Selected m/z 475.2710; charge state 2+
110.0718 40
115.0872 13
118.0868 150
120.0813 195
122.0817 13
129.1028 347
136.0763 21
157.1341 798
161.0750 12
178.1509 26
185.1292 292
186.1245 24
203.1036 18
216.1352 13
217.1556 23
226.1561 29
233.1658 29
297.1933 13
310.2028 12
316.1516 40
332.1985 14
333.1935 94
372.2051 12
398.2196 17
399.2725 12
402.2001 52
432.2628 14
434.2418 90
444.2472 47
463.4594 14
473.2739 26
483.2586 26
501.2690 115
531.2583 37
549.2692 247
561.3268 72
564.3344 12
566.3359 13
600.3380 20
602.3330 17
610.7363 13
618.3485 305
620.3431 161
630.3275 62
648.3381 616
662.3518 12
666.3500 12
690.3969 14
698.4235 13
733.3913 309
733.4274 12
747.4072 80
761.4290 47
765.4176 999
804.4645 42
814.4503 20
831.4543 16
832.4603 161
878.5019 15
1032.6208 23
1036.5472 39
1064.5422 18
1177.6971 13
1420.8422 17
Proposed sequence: ALFGKTDVV
ID confidence: 99%
Lower-ranked matches: none
Modified residues: none
Elemental formula: C44H72N10O13
Calculated monoisotopic mass: 948.5280 Da
Precursor mass error: -0.6 ppm
Backbone bonds with an ion: 6 of 8
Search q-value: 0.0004
From protein: Ankyrin repeat and SAM domain-containing protein 1A (ANKS1A, Q92625)
Residues: 255-263
Measured neutral mass: 948.527 Da
Peaks accounted for:
m/z 118.0868: y1+
m/z 217.1556: y2+
m/z 561.3268: y5+
m/z 618.3485: y6+
m/z 765.4176: y7+
m/z 878.5019: y8+
m/z 185.1292: b2+
m/z 332.1985: b3+
m/z 733.3913: b7+
m/z 832.4603: b8+
m/z 600.3380: y6-H2O+
m/z 747.4072: y7-H2O+
m/z 814.4503: b8-H2O+
m/z 157.1341: a2+
m/z 804.4645: a8+
m/z 186.1245: internal-GK
m/z 316.1516: internal-TDV
m/z 333.1935: internal-FGK
m/z 402.2001: internal-GKTD
m/z 434.2418: internal-FGKT
m/z 444.2472: internal-KTDV
m/z 120.0813: F immonium

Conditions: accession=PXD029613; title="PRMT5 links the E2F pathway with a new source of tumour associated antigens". The sample is from Homo sapiens. Sample conditions: strain: HCT116; material: colon cancer cells. Was there a digestion step? No, the peptides were measured without protease treatment. The mass spectrometer was Orbitrap Fusion Lumos.